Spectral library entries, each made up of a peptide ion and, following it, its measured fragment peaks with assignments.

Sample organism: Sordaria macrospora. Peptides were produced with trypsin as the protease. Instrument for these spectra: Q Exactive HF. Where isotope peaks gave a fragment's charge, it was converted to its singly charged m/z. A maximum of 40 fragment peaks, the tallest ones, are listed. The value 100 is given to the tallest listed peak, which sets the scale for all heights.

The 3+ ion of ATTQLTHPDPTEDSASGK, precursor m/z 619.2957
129.103 = 28 [y1-H2O], 130.087 = 12 [y1-NH3], 136.076 = 11, 145.097 = 24 [a2],
147.113 = 13 [y1], 173.092 = 20 [b2], 175.120 = 29, 185.092 = 12 [PD-CO internal],
193.097 = 9, 203.103 = 10 [TT internal], 204.134 = 11 [y2], 213.087 = 13 [PD internal],
230.114 = 19 [TQ internal], 239.114 = 16 [TH internal], 256.129 = 11 [b3-H2O], 262.151 = 61,
291.166 = 20 [y3], 326.183 = 27, 352.198 = 9 [LTH internal], 449.236 = 17 [y5],
490.279 = 34, 563.297 = 11, 564.270 = 25 [y6], 601.315 = 36,
602.258 = 23, 693.306 = 11 [y7], 746.345 = 13, 794.356 = 9 [y8],
858.412 = 14, 891.407 = 100 [y9], 1006.445 = 14 [y10], 1103.479 = 18,
1103.488 = 75 [y11], 1240.537 = 20 [y12], 1341.593 = 9 [y13], 1454.675 = 41 [y14],
1565.714 = 54 [b15], 1582.726 = 14 [y15], 1585.777 = 10, 1683.785 = 37 [y16]
Est. probability: 99%

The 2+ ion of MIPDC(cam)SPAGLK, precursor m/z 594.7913
84.082 = 23 [Imm-K-NH3], 86.097 = 21 [Imm-L/I], 102.056 = 4, 104.053 = 5 [Imm-M],
129.103 = 30 [y1-H2O], 130.087 = 10 [y1-NH3], 136.076 = 12, 147.113 = 17 [y1],
161.093 = 4, 172.116 = 15, 173.092 = 4, 175.120 = 6,
185.093 = 7 [SP internal], 187.108 = 4, 201.088 = 4, 213.087 = 9 [PD internal],
217.137 = 51 [a2], 235.145 = 6, 240.135 = 5, 245.133 = 5 [b2],
260.197 = 12 [y2], 285.009 = 5, 355.072 = 4, 356.068 = 9,
485.310 = 11 [y5], 502.327 = 4, 572.342 = 4 [y6], 586.811 = 5,
657.372 = 4, 688.312 = 3, 704.384 = 3, 713.863 = 3,
732.372 = 19 [y7], 798.344 = 3, 847.399 = 21 [y8], 930.448 = 6,
932.489 = 7, 944.452 = 100 [y9], 1061.545 = 6, 1189.635 = 19
Est. probability: 99%